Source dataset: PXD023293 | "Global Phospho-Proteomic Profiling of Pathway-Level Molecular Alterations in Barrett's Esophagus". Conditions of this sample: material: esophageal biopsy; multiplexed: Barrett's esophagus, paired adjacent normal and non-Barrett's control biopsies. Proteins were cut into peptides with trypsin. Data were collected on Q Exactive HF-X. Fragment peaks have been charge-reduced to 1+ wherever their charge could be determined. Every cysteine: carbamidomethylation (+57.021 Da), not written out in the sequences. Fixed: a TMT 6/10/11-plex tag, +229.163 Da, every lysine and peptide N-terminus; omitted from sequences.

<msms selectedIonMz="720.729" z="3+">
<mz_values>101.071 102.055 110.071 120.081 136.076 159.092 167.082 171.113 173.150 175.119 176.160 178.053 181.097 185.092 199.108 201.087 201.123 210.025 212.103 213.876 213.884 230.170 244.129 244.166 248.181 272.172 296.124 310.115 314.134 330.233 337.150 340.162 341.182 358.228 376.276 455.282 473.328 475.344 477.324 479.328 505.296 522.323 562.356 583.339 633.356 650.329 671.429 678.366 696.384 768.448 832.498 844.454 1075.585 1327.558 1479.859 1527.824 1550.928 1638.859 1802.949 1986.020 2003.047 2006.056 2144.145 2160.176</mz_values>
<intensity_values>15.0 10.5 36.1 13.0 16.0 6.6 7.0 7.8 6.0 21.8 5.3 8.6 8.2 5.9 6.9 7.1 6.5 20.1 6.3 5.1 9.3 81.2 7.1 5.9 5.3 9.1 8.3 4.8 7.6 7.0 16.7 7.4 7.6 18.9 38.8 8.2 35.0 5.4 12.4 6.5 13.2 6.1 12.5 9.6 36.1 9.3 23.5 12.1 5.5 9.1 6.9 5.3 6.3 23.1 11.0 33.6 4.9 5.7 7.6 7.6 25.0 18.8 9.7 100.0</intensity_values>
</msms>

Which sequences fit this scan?
QFQPNQINENWKR
Conf.: very high
Not ruled out: none found

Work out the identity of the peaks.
[(101.071, "immonium Q"), (102.055, "immonium E"), (120.081, "immonium F"), (159.092, "immonium W"), (175.119, "y1"), (230.170, "whole tag"), (330.233, "a1"), (340.162, "int(QPN)"), (358.228, "b1"), (505.296, "b2"), (633.356, "b3"), (832.498, "y4"), (844.454, "b5"), (1075.585, "y6"), (1527.824, "y10"), (1638.859, "y11-NH3"), (1802.949, "y12"), (2160.176, "precursor")]

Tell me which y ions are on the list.
y1, y4, y6, y10 and y12.

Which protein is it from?
Protein FAM83B (FAM83B, Q5T0W9), residues 374 to 386.